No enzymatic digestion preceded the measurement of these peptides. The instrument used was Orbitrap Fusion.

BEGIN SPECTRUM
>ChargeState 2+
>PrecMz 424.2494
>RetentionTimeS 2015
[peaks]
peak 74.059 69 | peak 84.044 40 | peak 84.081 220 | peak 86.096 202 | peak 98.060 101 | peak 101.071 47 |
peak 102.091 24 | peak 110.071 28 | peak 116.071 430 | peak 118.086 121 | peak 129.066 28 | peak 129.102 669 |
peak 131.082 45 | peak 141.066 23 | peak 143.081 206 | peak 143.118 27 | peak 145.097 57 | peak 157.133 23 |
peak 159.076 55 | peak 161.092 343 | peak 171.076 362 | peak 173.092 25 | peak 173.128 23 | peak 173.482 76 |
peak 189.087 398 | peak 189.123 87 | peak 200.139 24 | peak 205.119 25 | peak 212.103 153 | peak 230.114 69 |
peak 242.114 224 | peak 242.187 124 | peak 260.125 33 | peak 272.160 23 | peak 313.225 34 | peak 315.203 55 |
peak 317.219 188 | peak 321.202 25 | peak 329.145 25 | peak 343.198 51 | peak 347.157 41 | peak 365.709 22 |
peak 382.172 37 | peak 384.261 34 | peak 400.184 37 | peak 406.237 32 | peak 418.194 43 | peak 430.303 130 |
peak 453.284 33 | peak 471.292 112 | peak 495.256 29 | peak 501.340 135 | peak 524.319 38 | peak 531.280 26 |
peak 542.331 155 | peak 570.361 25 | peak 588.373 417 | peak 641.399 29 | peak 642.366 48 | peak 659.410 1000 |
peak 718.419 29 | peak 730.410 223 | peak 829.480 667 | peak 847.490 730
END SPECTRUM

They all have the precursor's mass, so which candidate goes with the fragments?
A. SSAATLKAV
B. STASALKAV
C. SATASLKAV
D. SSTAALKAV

B, namely STASALKAV. Matched ions (b and y): 8 for A, 14 for B, 11 for C and 10 for D.

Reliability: secure, 99%
Fragment ions: y7 = 659.41; p = 847.49; y6 = 588.37; b2 = 189.09; b2-18 = 171.08; a2 = 161.09; b3-18 = 242.11; b8 = 730.41; K-17 immonium = 84.08; L/I immonium = 86.10; y3 = 317.22; internal-ASA-18 = 212.10; y5 = 501.34; y4 = 430.30; internal-LK = 242.19; y1 = 118.09; y2 = 189.12; T immonium = 74.06; internal-ASA = 230.11; internal-TA-28 = 145.10; internal-AS = 159.08; internal-ASAL = 343.20; internal-AS-28 = 131.08; b5 = 418.19; b4 = 347.16; b5-18 = 400.18; internal-ALKA = 384.26; internal-ALK = 313.23; b3 = 260.13; y7-18 = 641.40; b6 = 531.28; y7-18^2 = 321.20; y6-18 = 570.36; internal-TA = 173.09; b4-18 = 329.15; internal-KA = 200.14; internal-SAL = 272.16; internal-AS-18 = 141.07; b8^2 = 365.71